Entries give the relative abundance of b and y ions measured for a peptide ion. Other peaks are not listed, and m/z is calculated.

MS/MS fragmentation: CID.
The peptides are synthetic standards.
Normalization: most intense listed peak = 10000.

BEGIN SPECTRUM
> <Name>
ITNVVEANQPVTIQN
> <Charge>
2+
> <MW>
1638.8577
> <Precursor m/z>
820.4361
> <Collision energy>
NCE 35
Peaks
261.119   900 y2
329.182   200 b3
374.203   700 y3
428.250   800 b4
475.251   2100 y4
527.319   1500 b5
574.320   300 y5
656.361   2800 b6
671.372   10000 y6
727.398   2700 b7
799.431   2800 y7
841.441   1700 b8
913.474   3401 y8
969.500   8198 b9
984.511   3601 y9
1066.553   200 b10
1113.553   3101 y10
1165.621   3899 b11
1212.622   800 y11
1266.669   2200 b12
1311.690   200 y12
1379.753   2700 b13
1507.812   100 b14
END SPECTRUM

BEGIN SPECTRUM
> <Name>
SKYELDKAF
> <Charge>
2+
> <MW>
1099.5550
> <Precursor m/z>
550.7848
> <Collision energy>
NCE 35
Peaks
166.086   238 y1
216.134   2620 b2
237.123   1190 y2
365.218   2142 y3
368.679   476 b6++
379.198   1904 b3
432.727   238 b7++
468.245   6904 b8++
480.245   1428 y4
507.269   2380 y8++
508.240   1666 b4
593.329   2856 y5
621.324   952 b5
722.372   2620 y6
736.351   2380 b6
864.446   3096 b7
885.435   10000 y7
935.483   1666 b8
END SPECTRUM

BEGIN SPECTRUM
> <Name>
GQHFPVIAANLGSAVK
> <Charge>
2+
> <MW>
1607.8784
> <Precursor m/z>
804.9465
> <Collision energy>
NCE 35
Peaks
323.146   800 b3
425.732   100 b8++
461.272   100 y5
470.215   2200 b4
574.356   100 y6
643.877   200 y13++
666.336   300 b6
688.399   200 y7
712.406   2100 y14++
731.894   200 b15++
759.436   500 y8
776.436   300 y15++
779.420   500 b7
830.473   900 y9
850.457   300 b8
921.494   100 b9
943.557   500 y10
1042.625   200 y11
1139.678   10000 y12
1148.621   100 b11
1286.747   1400 y13
1462.780   100 b15
END SPECTRUM

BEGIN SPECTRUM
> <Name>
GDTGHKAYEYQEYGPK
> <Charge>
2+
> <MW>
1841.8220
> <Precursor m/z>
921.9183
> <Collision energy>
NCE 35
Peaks
301.187   200 y3
464.250   700 y4
468.184   800 b5
593.293   200 y5
596.279   900 b6
667.316   600 b7
688.330   300 y11++
721.352   300 y6
756.859   1300 y12++
771.828   100 b13++
785.370   200 y13++
800.339   100 b14++
830.379   400 b8
835.894   10000 y14++
884.415   1200 y7
959.422   500 b9
1013.457   1000 y8
1122.485   300 b10
1176.521   2200 y9
1247.558   3501 y10
1250.544   200 b11
1375.653   1300 y11
1379.586   500 b12
1542.650   400 b13
1599.671   300 b14
END SPECTRUM

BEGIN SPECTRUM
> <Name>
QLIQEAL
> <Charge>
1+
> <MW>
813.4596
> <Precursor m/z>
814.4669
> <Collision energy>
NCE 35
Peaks
242.150   500 b2
332.182   200 y3
355.234   800 b3
460.240   2000 y4
483.293   1300 b4
573.324   1500 y5
612.335   4199 b5
683.372   10000 b6
686.408   100 y6
END SPECTRUM